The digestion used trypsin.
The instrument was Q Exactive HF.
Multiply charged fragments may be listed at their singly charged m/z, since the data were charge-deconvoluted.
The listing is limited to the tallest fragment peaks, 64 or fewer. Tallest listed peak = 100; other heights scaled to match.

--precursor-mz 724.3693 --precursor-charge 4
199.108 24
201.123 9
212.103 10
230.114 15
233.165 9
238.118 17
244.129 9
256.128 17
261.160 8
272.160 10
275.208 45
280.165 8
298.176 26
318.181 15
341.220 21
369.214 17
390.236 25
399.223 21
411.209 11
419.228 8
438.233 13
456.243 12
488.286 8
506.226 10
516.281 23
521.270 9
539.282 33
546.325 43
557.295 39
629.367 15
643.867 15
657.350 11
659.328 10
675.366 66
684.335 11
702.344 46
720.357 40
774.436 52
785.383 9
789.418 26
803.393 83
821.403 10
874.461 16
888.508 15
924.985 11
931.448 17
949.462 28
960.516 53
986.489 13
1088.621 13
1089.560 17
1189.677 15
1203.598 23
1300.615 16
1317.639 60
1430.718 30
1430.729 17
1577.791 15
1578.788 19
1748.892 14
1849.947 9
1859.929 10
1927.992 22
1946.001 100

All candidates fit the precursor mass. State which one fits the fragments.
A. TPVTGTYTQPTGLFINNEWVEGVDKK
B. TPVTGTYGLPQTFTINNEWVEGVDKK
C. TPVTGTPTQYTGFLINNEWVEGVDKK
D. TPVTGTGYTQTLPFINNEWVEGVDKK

TPVTGTYTQPTGLFINNEWVEGVDKK (A). The matched b and y ions number 22 for A, 18 for B, 19 for C and 17 for D.

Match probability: 95%
Fragment annotation: y2 at 275.208, y3 at 390.236, y5 at 546.325, y6 at 675.366, y7 at 774.436, y8 at 960.516, y9 at 1089.560, y10 at 1203.598, y11 at 1317.639, y11^2 at 659.328, y12 at 1430.729, y15^2 at 874.461, y16^2 at 924.985, y17 at 1946.001, b2 at 199.108, b3 at 298.176, b4 at 399.223, b5 at 456.243, b6 at 557.295, b7 at 720.357, b8 at 821.403, b9 at 949.462, y11-NH3 at 1300.615, y17-H2O at 1927.992, b3-H2O at 280.165, b5-H2O at 438.233, b6-H2O at 539.282, b7-H2O at 702.344, b8-H2O at 803.393, b9-H2O at 931.448, int VT at 201.123, int TQ-H2O at 212.103, int TQ at 230.114, int LF-CO at 233.165, int PTG-H2O at 238.118, int DK at 244.129, int PTG at 256.128, int LF at 261.160, int TGL at 272.160, int GLF at 318.181, int PTGL at 369.214, int TGLF at 419.228, int LFIN at 488.286, int PTGLF at 516.281, int PTGLFI at 629.367